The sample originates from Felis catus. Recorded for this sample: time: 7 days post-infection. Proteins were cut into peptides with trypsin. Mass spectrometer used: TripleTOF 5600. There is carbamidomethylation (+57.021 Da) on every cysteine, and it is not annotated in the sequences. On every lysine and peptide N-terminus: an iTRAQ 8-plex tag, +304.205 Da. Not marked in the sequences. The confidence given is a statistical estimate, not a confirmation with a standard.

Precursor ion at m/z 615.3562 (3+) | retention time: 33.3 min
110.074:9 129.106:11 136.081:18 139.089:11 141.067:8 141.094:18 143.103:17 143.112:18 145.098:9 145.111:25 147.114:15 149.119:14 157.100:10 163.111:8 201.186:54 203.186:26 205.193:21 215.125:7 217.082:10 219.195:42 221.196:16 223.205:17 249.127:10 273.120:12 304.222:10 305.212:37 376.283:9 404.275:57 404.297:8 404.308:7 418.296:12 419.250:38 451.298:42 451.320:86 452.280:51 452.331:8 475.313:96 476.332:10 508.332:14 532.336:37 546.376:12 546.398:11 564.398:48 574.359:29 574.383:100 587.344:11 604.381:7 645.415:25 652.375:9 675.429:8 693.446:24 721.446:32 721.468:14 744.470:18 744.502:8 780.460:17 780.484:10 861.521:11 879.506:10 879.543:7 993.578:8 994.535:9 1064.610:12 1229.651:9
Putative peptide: VAVFTGNASEIK, 0.99
Modifications: only the fixed ones; Precursor mass error: -10.7 ppm; Matched intensity: 41%; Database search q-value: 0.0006; Source protein: Large ribosomal subunit protein uL1m (MRPL1, A0ABI7ZLU2); Location: 157-168; Protein's organism: Felis catus; Neutral mass: 1843.047 Da
Matched peaks: 273.120 (internal-TGN), 305.212 (cleaved tag), 376.283 (a1), 404.275 (b1), 451.320 (y1), 475.313 (b2), 546.398 (a3), 564.398 (y2), 574.383 (b3), 675.429 (y3-H2O), 693.446 (y3), 721.446 (b4), 780.484 (y4), 861.521 (b6-H2O), 993.578 (b7), 1064.610 (b8)